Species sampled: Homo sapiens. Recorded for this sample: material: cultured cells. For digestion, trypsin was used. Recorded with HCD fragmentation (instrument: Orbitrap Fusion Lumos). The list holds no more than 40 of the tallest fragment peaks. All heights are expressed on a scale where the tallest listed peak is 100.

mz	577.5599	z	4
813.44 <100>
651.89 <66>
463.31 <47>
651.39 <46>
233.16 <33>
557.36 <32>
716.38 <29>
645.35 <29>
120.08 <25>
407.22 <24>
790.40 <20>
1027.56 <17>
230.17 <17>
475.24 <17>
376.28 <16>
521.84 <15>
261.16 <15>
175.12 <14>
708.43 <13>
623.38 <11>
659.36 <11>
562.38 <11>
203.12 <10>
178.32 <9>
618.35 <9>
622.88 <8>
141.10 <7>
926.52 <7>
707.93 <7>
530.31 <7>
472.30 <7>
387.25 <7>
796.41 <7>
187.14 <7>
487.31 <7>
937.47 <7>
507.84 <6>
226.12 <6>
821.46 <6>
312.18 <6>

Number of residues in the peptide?
A total of 18 residues.

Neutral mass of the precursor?
Mass (neutral) 2306.210 Da, computed as (m/z − 1.00728) × 4.

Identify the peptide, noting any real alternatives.
IFMEK[TMT6plex]GDMVTLPAGIYHR (prob. 99%)

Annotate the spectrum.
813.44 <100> [y7]
651.89 <66> [?]
463.31 <47> [?]
651.39 <46> [?]
233.16 <33> [a2]
557.36 <32> [?]
716.38 <29> [y6]
645.35 <29> [y5]
120.08 <25> [imm F]
407.22 <24> [y7^2]
790.40 <20> [?]
1027.56 <17> [y9]
230.17 <17> [cleaved tag]
475.24 <17> [y3]
376.28 <16> [?]
521.84 <15> [?]
261.16 <15> [b2]
175.12 <14> [y1]
708.43 <13> [?]
623.38 <11> [?]
659.36 <11> [EK[TMT6plex]GD internal]
562.38 <11> [?]
203.12 <10> [?]
178.32 <9> [?]
618.35 <9> [MEK[TMT6plex] internal]
622.88 <8> [?]
141.10 <7> [?]
926.52 <7> [y8]
707.93 <7> [?]
530.31 <7> [K[TMT6plex]GD internal]
472.30 <7> [?]
387.25 <7> [?]
796.41 <7> [?]
187.14 <7> [?]
487.31 <7> [EK[TMT6plex] internal]
937.47 <7> [?]
507.84 <6> [?]
226.12 <6> [PAG internal]
821.46 <6> [?]
312.18 <6> [y2]

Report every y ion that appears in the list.
y1, y2, y3, y5, y6, y7, y8 and y9.

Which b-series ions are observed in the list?
b2.